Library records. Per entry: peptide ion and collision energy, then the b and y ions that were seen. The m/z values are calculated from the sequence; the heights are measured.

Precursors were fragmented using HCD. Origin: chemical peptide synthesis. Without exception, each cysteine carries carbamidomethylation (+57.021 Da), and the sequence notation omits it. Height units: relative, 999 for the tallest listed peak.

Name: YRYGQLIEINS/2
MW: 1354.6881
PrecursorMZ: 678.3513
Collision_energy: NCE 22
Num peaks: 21
106.050 10 y1
220.093 679 y2
320.172 80 b2
333.177 270 y3
391.203 30 b6^2
447.745 70 b7^2
462.219 270 y4
483.235 10 b3
512.267 519 b8^2
540.257 20 b4
568.809 340 b9^2
575.304 80 y5
625.830 350 b10^2
668.315 130 b5
688.388 30 y6
781.399 270 b6
894.483 839 b7
1023.526 999 b8
1036.531 40 y9
1136.610 769 b9
1250.653 10 b10

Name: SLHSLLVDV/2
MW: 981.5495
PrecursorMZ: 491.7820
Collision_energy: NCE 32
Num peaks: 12
118.086 549 y1
201.123 30 b2
233.113 999 y2
326.195 20 b6^2
332.182 30 y3
338.182 330 b3
425.214 330 b4
433.243 30 b8^2
538.298 549 b5
651.382 939 b6
750.451 210 b7
865.478 240 b8

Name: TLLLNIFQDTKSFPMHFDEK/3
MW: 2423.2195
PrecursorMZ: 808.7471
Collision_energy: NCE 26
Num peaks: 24
147.113 16 y1
215.139 983 b2
276.155 156 y2
328.223 593 b3
391.182 16 y3
441.307 109 b4
452.205 94 y7^2
538.251 47 y4
555.350 62 b5
668.434 62 b6
675.310 62 y5
683.827 47 y11^2
741.340 62 y12^2
805.369 78 y13^2
806.350 47 y6
878.904 453 y14^2
903.403 328 y7
935.446 234 y15^2
992.467 827 y16^2
1049.009 796 y17^2
1075.043 62 b18^2
1105.551 999 y18^2
1137.503 78 y9
1366.646 16 y11

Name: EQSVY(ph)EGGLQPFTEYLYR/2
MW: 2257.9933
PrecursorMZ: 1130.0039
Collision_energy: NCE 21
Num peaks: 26
175.119 70 y1
338.182 90 y2
444.209 20 b4
451.266 60 y3
614.330 100 y4
687.239 60 b5
743.372 50 y5
816.281 80 b6
844.420 90 y6
873.303 20 b7
908.403 50 y14^2
930.324 20 b8
957.937 20 y15^2
1001.453 190 y16^2
1043.408 130 b9
1065.483 20 y17^2
1088.541 999 y8
1171.467 340 b10
1216.600 260 y9
1329.684 30 y10
1386.705 40 y11
1415.588 30 b12
1443.727 140 y12
1572.769 90 y13
1645.678 20 b14
1815.799 70 y14

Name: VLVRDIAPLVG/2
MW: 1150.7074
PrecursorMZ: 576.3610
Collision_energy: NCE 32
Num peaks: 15
175.108 280 y2
213.160 40 b2
348.724 10 b6^2
384.242 90 b7^2
385.245 120 y4
432.769 320 b8^2
456.282 10 y5
489.311 10 b9^2
583.356 40 b5
696.440 60 b6
767.477 909 b7
840.494 20 y8
864.530 20 b8
939.562 30 y9
977.614 999 b9

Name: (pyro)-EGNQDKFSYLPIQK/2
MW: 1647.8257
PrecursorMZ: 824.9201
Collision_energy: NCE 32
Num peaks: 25
147.113 140 y1
169.061 20 b2
275.171 400 y2
283.104 150 b3
388.255 100 y3
411.162 140 b4
444.696 20 b8^2
485.308 999 y4
526.189 180 b5
562.329 20 y9^2
582.770 10 b10^2
598.392 110 y5
631.296 10 b11^2
654.284 30 b6
761.456 30 y6
801.353 130 b7
848.488 100 y7
888.385 90 b8
995.556 90 y8
1051.448 130 b9
1123.651 30 y9
1164.532 130 b10
1238.678 30 y10
1261.585 20 b11
1374.669 30 b12

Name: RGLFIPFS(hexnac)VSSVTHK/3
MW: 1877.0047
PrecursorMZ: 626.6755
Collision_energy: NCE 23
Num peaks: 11
147.113 60 y1
284.172 90 y2
329.680 100 y6^2
342.713 270 b6^2
385.219 80 y3
416.247 90 b7^2
474.282 150 b4
587.366 999 b5
646.330 110 y10^2
658.352 490 y6
831.488 100 b7

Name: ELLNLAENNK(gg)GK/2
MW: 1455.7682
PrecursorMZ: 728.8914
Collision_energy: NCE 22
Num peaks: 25
147.113 30 y1
204.134 120 y2
243.134 260 b2
356.218 120 b3
446.272 60 y3
470.261 220 b4
494.265 20 y8^2
551.286 170 y9^2
560.315 70 y4
583.345 290 b5
607.828 460 y10^2
654.382 110 b6
655.839 20 b11^2
664.370 50 y11^2
674.358 220 y5
783.425 50 b7
803.401 440 y6
874.438 999 y7
897.468 30 b8
987.522 300 y8
1011.511 30 b9
1101.565 370 y9
1214.649 90 y10
1253.648 70 b10
1310.670 30 b11

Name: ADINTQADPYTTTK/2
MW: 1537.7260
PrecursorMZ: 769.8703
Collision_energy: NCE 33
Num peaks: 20
147.113 80 y1
187.071 90 b2
248.160 90 y2
300.155 110 b3
349.208 190 y3
414.198 60 b4
450.256 190 y4
515.246 80 b5
563.275 20 y10^2
613.319 40 y5
643.305 30 b6
710.372 999 y6
714.342 20 b7
825.399 260 y7
829.369 10 b8
896.436 430 y8
1024.495 180 y9
1089.485 10 b10
1125.542 210 y10
1239.585 110 y11

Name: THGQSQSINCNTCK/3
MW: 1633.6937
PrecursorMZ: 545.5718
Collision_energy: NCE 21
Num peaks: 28
147.113 40 y1
239.114 20 b2
256.117 10 b5^2
307.143 40 y2
320.146 70 b6^2
341.636 40 y5^2
363.662 200 b7^2
398.657 200 y6^2
408.191 30 y3
420.204 80 b8^2
424.194 30 b4
455.199 110 y7^2
477.225 70 b9^2
498.716 80 y8^2
511.226 30 b5
522.234 90 y4
557.241 40 b10^2
639.284 130 b6
664.786 30 b12^2
682.265 210 y5
698.801 10 y12^2
726.317 360 b7
744.801 20 b13^2
796.308 999 y6
839.401 110 b8
909.392 100 y7
953.444 30 b9
996.424 140 y8

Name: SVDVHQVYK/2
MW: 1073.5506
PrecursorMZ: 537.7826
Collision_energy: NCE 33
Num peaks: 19
147.113 440 y1
187.108 679 b2
302.135 629 b3
310.176 380 y2
333.664 10 b6^2
337.685 250 y5^2
387.219 200 y6^2
401.203 30 b4
409.245 120 y3
444.732 300 y7^2
494.267 110 y8^2
537.303 440 y4
538.262 260 b5
666.321 290 b6
674.362 629 y5
765.389 250 b7
773.430 260 y6
888.457 999 y7
928.452 50 b8

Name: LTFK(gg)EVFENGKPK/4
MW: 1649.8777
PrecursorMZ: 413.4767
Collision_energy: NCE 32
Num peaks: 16
147.113 220 y1
215.139 500 b2
244.166 999 y2
272.166 30 y5^2
336.687 20 y6^2
372.261 90 y3
410.222 140 y7^2
429.282 519 y4
459.756 50 y8^2
543.325 500 y5
645.346 40 y10^2
672.367 390 y6
733.388 70 b5
819.436 210 y7
918.504 50 y8
1047.547 60 y9